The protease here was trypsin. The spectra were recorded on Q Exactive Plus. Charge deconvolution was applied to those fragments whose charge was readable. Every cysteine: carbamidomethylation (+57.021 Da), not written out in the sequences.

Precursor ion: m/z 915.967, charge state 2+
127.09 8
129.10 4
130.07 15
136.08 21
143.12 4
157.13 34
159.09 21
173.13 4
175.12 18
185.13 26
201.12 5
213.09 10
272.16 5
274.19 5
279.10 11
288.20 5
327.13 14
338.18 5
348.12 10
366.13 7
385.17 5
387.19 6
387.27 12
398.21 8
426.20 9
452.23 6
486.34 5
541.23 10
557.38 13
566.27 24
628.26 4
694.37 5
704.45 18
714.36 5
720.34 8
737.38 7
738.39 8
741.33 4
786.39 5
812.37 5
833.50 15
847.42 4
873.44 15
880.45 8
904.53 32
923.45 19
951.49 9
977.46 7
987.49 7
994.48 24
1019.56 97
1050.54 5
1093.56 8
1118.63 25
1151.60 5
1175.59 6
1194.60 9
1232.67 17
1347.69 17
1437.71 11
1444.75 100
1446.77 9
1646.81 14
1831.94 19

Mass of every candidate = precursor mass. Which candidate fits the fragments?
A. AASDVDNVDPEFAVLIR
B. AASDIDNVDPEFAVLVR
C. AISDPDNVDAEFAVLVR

Answer: C (AISDPDNVDAEFAVLVR).

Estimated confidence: 0.99
Fragment annotation: 157.13: a2 | 173.13: internal-IS-28 | 175.12: y1 | 185.13: b2 | 201.12: internal-IS | 213.09: internal-DP | 272.16: b3 | 274.19: y2 | 327.13: internal-PDN | 387.19: b4 | 387.27: y3 | 426.20: internal-PDNV | 486.34: y4 | 541.23: internal-PDNVD | 557.38: y5 | 704.45: y6 | 714.36: y13-17^2 | 812.37: b8 | 833.50: y7 | 880.45: y16^2 | 904.53: y8 | 1019.56: y9 | 1118.63: y10 | 1232.67: y11 | 1347.69: y12 | 1444.75: y13 | 1646.81: y15